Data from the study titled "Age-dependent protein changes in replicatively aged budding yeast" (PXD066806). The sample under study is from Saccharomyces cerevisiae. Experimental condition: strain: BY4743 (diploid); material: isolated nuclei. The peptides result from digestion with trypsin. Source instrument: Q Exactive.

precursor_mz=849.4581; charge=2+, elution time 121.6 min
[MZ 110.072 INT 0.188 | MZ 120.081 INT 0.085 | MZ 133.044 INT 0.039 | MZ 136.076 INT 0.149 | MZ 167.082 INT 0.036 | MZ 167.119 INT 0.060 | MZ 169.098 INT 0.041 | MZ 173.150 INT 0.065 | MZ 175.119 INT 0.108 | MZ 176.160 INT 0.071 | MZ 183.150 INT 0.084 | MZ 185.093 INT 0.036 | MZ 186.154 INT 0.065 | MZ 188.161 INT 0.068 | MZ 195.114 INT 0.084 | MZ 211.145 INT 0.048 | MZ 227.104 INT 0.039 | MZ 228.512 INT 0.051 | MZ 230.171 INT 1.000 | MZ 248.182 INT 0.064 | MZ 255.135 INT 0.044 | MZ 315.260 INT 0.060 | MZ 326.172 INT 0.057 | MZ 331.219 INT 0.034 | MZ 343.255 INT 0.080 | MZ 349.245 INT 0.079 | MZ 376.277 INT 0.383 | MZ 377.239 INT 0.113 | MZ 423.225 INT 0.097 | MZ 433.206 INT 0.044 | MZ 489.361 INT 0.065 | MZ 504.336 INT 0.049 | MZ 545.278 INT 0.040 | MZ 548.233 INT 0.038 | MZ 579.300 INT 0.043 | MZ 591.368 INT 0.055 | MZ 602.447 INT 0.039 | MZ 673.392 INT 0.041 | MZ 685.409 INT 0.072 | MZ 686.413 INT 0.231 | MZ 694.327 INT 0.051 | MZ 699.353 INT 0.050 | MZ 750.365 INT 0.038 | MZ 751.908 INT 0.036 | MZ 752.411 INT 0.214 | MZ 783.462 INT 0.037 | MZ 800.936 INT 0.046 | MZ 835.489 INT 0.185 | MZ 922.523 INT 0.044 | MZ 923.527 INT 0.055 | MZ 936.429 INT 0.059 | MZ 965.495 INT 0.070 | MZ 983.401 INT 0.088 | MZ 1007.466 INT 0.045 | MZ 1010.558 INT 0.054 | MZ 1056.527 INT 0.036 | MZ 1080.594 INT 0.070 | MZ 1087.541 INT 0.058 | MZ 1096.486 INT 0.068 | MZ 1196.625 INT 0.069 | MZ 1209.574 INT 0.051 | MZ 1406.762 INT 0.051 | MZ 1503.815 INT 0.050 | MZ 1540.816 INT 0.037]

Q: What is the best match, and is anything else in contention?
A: [TMT6plex]-FSDDEC[Carbamidomethyl]ILIK[TMT6plex]
How sure: confident, 99%

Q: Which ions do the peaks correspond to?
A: 120.081 immonium F; 133.044 immonium C(cam); 230.171 whole tag; 349.245 a(1); 376.277 y(1); 377.239 b(1); 489.361 y(2); 579.300 b(3); 602.447 y(3); 694.327 b(4); 983.401 b(6); 1096.486 b(7); 1209.574 b(8)